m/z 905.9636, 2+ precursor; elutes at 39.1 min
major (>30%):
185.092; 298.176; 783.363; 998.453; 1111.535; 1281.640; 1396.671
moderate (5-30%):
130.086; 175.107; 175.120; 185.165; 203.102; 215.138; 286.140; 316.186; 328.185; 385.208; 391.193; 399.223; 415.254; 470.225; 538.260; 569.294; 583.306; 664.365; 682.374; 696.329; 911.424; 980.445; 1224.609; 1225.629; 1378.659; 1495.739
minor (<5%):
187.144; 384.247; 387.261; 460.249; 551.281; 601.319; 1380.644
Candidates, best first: {"TTLVDGLLSQSGTFSER": 0.99}
Modifications: none
Chemical formula: C77H127N21O29
Monoisotopic mass: 1809.9109 Da
Precursor mass error: +1.0 ppm
Matched intensity: 90%
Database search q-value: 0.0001
Protein: Large ribosomal subunit assembly factor BipA (bipA, O25225)
Position in protein: 18-34
Protein's organism: Helicobacter pylori
Neutral mass: 1809.913 Da
Residues whose order the peaks leave open: G12-T13, S15-E16
Assignments:
175.107 a2
175.120 y1
185.092 b2-H2O
187.144 internal-TL-CO
203.102 b2
215.138 internal-TL
286.140 internal-DGL
298.176 b3-H2O
316.186 b3
328.185 internal-LVD
385.208 internal-LVDG
387.261 a4
391.193 y3
399.223 internal-DGLL
415.254 b4
538.260 y4
569.294 b6-H2O
682.374 b7-H2O
696.329 y6
783.363 y7
911.424 y8
980.445 y9-H2O
998.453 y9
1111.535 y10
1224.609 y11
1281.640 y12
1378.659 y13-H2O
1396.671 y13
1495.739 y14

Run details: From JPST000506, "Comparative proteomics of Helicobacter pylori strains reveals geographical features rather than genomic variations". Experimental condition: organism: Helicobacter pylori. The proteins underwent trypsin digestion.